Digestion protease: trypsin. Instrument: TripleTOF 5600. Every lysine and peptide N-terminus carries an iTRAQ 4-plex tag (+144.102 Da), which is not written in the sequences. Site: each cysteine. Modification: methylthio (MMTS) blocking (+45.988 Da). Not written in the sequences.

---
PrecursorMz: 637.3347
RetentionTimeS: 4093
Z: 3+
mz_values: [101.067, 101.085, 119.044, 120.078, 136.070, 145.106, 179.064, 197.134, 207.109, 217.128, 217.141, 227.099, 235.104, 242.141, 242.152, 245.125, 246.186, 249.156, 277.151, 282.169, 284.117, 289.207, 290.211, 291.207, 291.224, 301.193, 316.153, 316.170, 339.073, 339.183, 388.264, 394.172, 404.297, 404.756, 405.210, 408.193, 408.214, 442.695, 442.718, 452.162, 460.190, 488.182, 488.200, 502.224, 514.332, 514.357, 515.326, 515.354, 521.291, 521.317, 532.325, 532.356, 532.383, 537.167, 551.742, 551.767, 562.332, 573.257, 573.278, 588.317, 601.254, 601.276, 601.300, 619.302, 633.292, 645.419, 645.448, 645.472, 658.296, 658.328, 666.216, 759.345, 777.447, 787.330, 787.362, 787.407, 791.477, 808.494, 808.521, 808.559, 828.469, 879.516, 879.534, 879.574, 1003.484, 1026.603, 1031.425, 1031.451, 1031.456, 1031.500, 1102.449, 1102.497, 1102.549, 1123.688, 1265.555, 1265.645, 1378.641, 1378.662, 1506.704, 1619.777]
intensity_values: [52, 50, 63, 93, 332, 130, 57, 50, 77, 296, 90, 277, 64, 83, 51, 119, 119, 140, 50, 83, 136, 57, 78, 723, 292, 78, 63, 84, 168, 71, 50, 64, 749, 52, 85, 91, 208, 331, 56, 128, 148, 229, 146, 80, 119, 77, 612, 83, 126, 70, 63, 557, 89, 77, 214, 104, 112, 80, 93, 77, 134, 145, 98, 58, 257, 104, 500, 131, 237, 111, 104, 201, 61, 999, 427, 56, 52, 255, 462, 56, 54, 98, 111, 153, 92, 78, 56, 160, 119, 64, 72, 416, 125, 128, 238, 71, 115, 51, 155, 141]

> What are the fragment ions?
F immonium: 120.078
b1: 282.169
b6 2+: 394.172
y2: 404.297
y5 2+: 404.756
internal YLQ: 405.210
b7 2+: 442.695
a3: 460.190
b3: 488.182
y3-NH3: 515.326
y3: 532.356
b9 2+: 551.742
y8 2+: 562.332
a4: 573.278
b4: 601.276
b10 2+: 633.292
y4: 645.448
b5: 658.296
b6: 787.330
y5-NH3: 791.477
y5: 808.494
y6: 879.534
y7: 1026.603
b8: 1031.456
b9: 1102.497
b10: 1265.555
b11: 1378.641
b12: 1506.704
b13: 1619.777

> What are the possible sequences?
HGCLGEPFAYLQIK, confident, 99%

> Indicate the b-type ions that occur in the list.
b1, b3, b4, b5, b6, b7, b8, b9, b10, b11, b12 and b13.